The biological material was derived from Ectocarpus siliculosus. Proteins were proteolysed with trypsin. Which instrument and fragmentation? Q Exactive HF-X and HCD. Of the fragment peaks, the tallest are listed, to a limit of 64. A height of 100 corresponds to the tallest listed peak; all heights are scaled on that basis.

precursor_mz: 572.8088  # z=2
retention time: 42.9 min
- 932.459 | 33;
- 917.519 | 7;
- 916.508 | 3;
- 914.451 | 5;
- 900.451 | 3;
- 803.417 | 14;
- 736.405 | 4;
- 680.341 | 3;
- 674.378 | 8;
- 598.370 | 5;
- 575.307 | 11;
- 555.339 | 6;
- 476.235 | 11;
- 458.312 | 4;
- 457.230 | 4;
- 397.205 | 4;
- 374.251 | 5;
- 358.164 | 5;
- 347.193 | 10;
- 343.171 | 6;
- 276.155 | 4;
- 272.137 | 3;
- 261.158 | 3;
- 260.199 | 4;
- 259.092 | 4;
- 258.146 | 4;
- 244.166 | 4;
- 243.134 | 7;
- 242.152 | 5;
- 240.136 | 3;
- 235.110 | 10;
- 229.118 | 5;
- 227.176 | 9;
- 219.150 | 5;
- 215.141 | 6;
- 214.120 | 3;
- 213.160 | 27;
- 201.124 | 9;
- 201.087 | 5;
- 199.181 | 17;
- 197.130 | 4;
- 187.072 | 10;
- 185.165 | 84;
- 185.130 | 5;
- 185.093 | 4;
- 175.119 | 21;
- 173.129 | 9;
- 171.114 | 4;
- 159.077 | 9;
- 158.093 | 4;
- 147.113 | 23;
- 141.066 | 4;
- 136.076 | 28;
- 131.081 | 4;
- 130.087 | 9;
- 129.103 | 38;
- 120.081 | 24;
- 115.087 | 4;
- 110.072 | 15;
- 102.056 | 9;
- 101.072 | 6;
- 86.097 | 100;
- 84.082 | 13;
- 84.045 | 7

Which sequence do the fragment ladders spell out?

The precursor at m/z 572.8088, charge 2+, has a neutral mass of 1143.603 Da.

y ions: C-terminus first, starting mass water plus a proton (19.018):
y1 147.113: +128.095 = K
y2 276.155: +129.042 = E
y3 347.193: +71.038 = A
y4 476.235: +129.042 = E
y5 575.307: +99.072 = V
y6 674.378: +99.071 = V
y7 803.417: +129.039 = E
y8 932.459: +129.042 = E
The gap from the last y ion to the whole peptide (MH+) is 212.15, which corresponds to tentatively L/I + V, order unknown

Putting the steps together: (212.15 Da)EEVVEAEK. This is not a full sequence.

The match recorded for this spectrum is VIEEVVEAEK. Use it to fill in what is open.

212.15 = VI (calculated 212.152)
Whole peptide: calculated 1143.602 Da, measured 1143.603.

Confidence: high
Annotation: immonium L/I at 86.097, a2 at 185.165, y1-H2O at 129.103, y8 at 932.459, b2 at 213.160, y1 at 147.113, y7 at 803.417, immonium K-NH3 at 84.082, y5 at 575.307, y4 at 476.235, y3 at 347.193, int. EV-CO at 201.124, y1-NH3 at 130.087, immonium E at 102.056, y6 at 674.378, immonium E-H2O at 84.045, int. IE at 243.134, int. IE-CO at 215.141, int. EV at 229.118, int. EA at 201.087, y8-H2O at 914.451, int. EEV at 358.164, y2 at 276.155, int. EEVV at 457.230, int. EE at 259.092, y2-H2O at 258.146